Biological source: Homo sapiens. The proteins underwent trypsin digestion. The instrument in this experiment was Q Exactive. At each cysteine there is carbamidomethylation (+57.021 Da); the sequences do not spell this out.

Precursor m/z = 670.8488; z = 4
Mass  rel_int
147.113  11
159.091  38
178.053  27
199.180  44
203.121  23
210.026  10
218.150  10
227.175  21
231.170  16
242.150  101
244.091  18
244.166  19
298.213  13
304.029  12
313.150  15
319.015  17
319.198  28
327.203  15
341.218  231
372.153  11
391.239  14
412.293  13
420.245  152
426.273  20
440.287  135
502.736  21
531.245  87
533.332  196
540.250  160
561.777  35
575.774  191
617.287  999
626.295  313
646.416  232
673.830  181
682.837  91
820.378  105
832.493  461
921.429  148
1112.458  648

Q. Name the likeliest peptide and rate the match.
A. MVSHHN(deam)LTTGATLINEQWLLTTAK
Estimated probability: 90%

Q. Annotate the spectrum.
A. 147.113 [y1]; 159.091 [imm(W)]; 199.180 [internal LI-CO]; 203.121 [a2]; 218.150 [y2]; 227.175 [internal LI]; 244.091 [internal NE]; 319.198 [y3]; 341.218 [internal LIN]; 372.153 [internal NEQ]; 420.245 [y4]; 502.736 [b9-H2O++]; 531.245 [b10-H2O++]; 533.332 [y5]; 540.250 [b10++]; 575.774 [b11++]; 617.287 [b12-H2O++]; 626.295 [b12++]; 646.416 [y6]; 673.830 [b13-H2O++]; 682.837 [b13++]; 820.378 [b7]; 832.493 [y7]; 921.429 [b8]